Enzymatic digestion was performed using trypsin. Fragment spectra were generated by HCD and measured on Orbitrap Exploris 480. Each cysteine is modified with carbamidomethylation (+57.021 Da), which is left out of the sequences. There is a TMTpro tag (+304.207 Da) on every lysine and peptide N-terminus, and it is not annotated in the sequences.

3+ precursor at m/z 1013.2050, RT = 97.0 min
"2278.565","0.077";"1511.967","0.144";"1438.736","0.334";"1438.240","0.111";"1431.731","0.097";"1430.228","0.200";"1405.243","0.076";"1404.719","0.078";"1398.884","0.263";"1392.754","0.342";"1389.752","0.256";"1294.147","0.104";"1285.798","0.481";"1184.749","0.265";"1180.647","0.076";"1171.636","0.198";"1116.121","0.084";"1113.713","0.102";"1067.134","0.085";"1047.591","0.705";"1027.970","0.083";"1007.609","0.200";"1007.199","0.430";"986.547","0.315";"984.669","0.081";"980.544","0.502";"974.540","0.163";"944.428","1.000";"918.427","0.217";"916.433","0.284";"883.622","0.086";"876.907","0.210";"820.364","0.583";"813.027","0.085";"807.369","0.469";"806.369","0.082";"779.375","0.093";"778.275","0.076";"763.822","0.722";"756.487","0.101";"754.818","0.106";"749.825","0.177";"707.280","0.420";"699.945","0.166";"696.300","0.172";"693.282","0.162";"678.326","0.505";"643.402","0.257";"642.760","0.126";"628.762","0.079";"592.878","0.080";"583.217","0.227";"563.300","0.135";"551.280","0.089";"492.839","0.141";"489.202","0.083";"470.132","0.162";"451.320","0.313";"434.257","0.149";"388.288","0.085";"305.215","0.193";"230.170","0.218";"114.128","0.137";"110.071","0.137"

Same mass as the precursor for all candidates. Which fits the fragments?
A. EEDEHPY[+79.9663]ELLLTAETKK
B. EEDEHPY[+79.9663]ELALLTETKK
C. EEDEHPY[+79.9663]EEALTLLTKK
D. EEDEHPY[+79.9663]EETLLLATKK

Candidate A: EEDEHPY[+79.9663]ELLLTAETKK. Matched b and y ions stand at 28 for A, 20 for B, 16 for C and 16 for D.

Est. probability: 99%
Peak assignments:
imm. H: 110.07
cleaved tag: 305.22
b1: 434.26
y1: 451.32
int PY[+79.9663]E: 470.13
y3++: 492.84
b2: 563.30
int PY[+79.9663]EL: 583.22
y5++: 592.88
b7++: 642.76
y6++: 643.40
b3: 678.33
int PY[+79.9663]ELL: 696.30
y7++: 699.95
b8++: 707.28
b9-H2O++: 754.82
y8++: 756.49
b9++: 763.82
a4: 779.38
b4: 807.37
y9++: 813.03
b10++: 820.36
b11++: 876.91
y2: 883.62
a5: 916.43
b12-H2O++: 918.43
b5: 944.43
precursor-H3PO4+++: 980.54
y3: 984.67
precursor-H2O+++: 1007.20
y12++: 1047.59
y4: 1113.71
y13++: 1116.12
y14-H2O++: 1171.64
y14++: 1180.65
y5: 1184.75
y6: 1285.80
b16++: 1294.15
y7: 1398.88
y8: 1511.97